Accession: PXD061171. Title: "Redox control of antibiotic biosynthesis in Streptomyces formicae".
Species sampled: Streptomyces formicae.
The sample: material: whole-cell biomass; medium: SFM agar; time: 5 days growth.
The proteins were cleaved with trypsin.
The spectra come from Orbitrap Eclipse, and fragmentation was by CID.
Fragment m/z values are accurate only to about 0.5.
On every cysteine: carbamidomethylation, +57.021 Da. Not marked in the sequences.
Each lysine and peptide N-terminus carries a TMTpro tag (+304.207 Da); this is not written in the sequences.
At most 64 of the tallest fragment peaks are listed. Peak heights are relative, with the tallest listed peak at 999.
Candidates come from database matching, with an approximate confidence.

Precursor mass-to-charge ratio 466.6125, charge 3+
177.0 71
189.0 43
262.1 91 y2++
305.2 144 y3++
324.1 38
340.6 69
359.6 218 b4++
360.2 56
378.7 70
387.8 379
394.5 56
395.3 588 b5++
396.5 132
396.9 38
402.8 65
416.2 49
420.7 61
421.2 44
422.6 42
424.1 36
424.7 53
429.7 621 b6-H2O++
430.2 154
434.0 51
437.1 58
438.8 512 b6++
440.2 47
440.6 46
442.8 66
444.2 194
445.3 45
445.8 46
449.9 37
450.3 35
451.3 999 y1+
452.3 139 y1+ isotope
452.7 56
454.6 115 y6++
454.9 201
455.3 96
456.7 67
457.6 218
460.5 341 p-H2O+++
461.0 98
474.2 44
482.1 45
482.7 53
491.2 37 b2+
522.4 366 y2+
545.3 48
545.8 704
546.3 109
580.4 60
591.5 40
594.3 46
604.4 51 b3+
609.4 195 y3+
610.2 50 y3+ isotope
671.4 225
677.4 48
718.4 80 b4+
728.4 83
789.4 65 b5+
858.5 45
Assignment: GELNASAK
ID confidence: 99%
Could also be: none in contention
Formula: C48[13C]14H106N12[15N]4O19
Precursor mass error: -1.0 ppm
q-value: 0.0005
Protein match: Peptidase M14 domain-containing protein (KY5_2482, A0A291Q6T9)
Residues: 704-711
Observed mass: 1396.816 Da
Order not shown by the fragments: G1-E2